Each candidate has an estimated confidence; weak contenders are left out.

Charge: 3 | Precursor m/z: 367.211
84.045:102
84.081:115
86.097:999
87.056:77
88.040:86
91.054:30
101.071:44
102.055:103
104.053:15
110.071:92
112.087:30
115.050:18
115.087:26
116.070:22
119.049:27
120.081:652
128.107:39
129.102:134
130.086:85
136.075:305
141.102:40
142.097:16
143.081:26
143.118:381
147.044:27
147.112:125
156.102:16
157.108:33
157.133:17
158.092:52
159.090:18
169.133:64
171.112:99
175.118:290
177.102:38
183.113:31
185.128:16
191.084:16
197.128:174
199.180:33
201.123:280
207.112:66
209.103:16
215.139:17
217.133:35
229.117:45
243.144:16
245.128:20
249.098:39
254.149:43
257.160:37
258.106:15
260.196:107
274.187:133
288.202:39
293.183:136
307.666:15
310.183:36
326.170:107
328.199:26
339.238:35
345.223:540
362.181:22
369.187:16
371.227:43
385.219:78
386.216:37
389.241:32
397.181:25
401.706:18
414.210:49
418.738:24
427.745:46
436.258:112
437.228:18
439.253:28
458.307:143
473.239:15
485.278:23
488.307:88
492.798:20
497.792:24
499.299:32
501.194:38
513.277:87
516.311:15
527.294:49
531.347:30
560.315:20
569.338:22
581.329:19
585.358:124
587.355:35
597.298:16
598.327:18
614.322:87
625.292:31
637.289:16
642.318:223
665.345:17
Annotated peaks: y1 175.118, y2 274.187, y3 345.223, y4 458.307, y5 587.355, y7^2 436.258, y8^2 492.798, b2 229.117, b3 385.219, b4 513.277, b5 642.318, y1-H2O 157.108, y1-NH3 158.092, y2-NH3 257.160, y3-NH3 328.199, y5-H2O 569.338, y7-NH3^2 427.745, b5-NH3 625.292, a1 88.040, a2 201.123, a4 485.278, a5 614.322, int AV-CO 143.118, int LA-CO 157.133, int AV 171.112, int LA 185.128, int QE 258.106, int RQE 414.210, int LRQE 527.294, immonium E-H2O 84.045, immonium L/I 86.097, immonium Q 101.071, immonium E 102.055, immonium R-NH3 112.087
ID: DLRQELAVR
Estimated probability: 99%
Other contenders: nothing close
PTMs: none
Elemental formula: C46H82N16O15
Monoisotopic mass: 1098.6146 Da
Share of listed intensity explained: 54%
Cleavages seen: 8 of 8
From protein: Nuclear distribution protein nudE-like 1 (Ndel1, Q9ERR1)
Protein positions: 176-184
Species: Mus musculus
Neutral mass: 1098.611 Da
Residues whose order the peaks leave open: none

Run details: Sample source (organism): Mus musculus. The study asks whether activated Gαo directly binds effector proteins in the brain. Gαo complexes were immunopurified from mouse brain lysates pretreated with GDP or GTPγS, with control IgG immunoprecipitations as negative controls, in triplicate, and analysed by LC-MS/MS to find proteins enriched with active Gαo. Whole brain lysate pretreated with GDP or GTPγS; anti-Gαo or control IgG crosslinked-bead IP; short SDS-PAGE gel plug, in-gel trypsin digestion; nanoACQUITY UPLC C18, Q Exactive Plus DDA HCD. Experimental condition: material: whole brain lysate immunoprecipitate; treatment: control IgG IP; extract: gel plug in-gel tryptic digest. The proteins had been digested by trypsin. Fragmentation: HCD; instrument: Q Exactive Plus.